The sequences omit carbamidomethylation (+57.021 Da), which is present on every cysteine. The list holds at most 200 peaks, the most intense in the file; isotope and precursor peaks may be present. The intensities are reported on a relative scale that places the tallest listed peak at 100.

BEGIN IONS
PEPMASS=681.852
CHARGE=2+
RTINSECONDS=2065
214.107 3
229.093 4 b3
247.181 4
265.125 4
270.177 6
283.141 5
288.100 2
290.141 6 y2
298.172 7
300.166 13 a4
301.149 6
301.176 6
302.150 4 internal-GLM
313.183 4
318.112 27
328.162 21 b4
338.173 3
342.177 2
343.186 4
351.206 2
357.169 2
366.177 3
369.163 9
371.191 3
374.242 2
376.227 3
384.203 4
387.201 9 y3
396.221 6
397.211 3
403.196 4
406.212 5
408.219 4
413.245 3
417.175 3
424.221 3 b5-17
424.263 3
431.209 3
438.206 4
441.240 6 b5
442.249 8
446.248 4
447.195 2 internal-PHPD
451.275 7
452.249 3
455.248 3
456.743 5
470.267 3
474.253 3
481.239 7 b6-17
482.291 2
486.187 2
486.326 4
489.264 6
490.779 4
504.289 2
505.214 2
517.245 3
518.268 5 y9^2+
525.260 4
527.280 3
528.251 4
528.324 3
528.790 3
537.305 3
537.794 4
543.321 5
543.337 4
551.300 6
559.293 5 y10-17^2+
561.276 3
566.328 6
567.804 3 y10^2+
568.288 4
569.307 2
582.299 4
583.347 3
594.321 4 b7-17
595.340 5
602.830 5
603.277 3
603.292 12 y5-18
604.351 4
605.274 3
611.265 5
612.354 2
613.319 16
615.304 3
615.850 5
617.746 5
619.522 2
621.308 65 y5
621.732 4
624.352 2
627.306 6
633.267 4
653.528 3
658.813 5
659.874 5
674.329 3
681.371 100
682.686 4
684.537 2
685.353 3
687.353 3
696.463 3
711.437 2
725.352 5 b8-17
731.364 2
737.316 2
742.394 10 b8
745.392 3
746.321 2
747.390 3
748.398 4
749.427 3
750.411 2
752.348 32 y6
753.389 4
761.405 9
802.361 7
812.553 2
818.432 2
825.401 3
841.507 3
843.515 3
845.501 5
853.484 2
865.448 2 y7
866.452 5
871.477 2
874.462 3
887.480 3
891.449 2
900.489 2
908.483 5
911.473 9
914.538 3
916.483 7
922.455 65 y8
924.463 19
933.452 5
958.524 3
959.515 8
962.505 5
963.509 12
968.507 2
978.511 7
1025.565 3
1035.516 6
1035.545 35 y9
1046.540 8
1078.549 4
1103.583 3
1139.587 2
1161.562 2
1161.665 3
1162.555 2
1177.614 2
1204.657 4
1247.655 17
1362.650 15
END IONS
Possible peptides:
  GGNVLGLMPHPDR (prob. 99%)
Calculated mass: 1361.6874 Da
Share of listed intensity explained: 31%
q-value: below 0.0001
Source protein: Phosphoribosylformylglycinamidine synthase subunit PurQ (purQ, Q9A5F3)
Species: Caulobacter vibrioides
Order not fixed by the main ion series: G1-N3, P9-H10, D12-R13

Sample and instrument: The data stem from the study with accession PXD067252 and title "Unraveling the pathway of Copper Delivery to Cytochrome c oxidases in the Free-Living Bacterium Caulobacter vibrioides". Species of origin: Caulobacter vibrioides NA1000. Conditions of this sample: strain: NA1000; material: whole cells. The protease here was trypsin. Measurements were performed with timsTOF Pro as the instrument.